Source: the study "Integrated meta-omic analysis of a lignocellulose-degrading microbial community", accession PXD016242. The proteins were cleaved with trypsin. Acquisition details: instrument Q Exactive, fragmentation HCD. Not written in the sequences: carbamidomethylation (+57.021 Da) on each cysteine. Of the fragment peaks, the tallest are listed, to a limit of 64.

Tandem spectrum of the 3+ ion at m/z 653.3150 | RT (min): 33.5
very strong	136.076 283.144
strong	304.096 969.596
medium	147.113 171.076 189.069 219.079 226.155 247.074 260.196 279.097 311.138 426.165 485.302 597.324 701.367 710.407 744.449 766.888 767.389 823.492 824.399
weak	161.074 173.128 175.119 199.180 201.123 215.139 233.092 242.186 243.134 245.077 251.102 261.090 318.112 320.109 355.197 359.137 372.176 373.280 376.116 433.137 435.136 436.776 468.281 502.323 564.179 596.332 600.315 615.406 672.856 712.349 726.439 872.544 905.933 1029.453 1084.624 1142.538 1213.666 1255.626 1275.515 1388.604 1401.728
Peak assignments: 147.113: y1 +K, 260.196: y2 +L, 373.280: y3 +L, 502.323: y4 +E, 615.406: y5 +L, 744.449: y6 +E, 872.544: y7 +K, 436.776: y7^2+, 969.596: y8 +P, 485.302: y8^2+, 1084.624: y9 +D, 1213.666: y10 +E, 672.856: y11^2+ +M, 1401.728: y12 +G, 701.367: y12^2+, 766.888: y13^2+ +M, 824.399: y14^2+ +D, 905.933: y15^2+ +Y, 311.138: b2 +FY, 426.165: b3 +D, 242.186: y2-H2O, 726.439: y6-H2O, 283.144: a2, 161.074: internal MG-CO, 189.069: internal MG, 215.139: internal EL-CO, 219.079: internal DM-CO, 226.155: internal PK, 243.134: internal EL, 245.077: internal ED, 247.074: internal DM, 251.102: internal YD-CO, 261.090: internal ME, 279.097: internal YD, 304.096: internal DMG, 318.112: internal GME, 320.109: internal MGM, 355.197: internal PKE, 372.176: internal ELE, 376.116: internal MED, 433.137: internal GMED, 435.136: internal DMGM, 468.281: internal PKEL, 597.324: internal PKELE, 710.407: internal PKELEL, 136.076: imm(Y), 767.389: y13^2+ isotope
Proposed peptide: FYDMGMEDPKELELLK
Reliability: 99%
Modifications: none | Molecular formula: C88H136N18O28S2 | Calculated monoisotopic mass: 1956.9213 Da | Intensity explained: 89% | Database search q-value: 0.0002 | From protein: Pyrophosphate--fructose 6-phosphate 1-phosphotransferase (pfp, L7VQ55) | Position in protein: 55-70 | Protein's organism: Thermoclostridium stercorarium | Order not fixed by the main ion series: none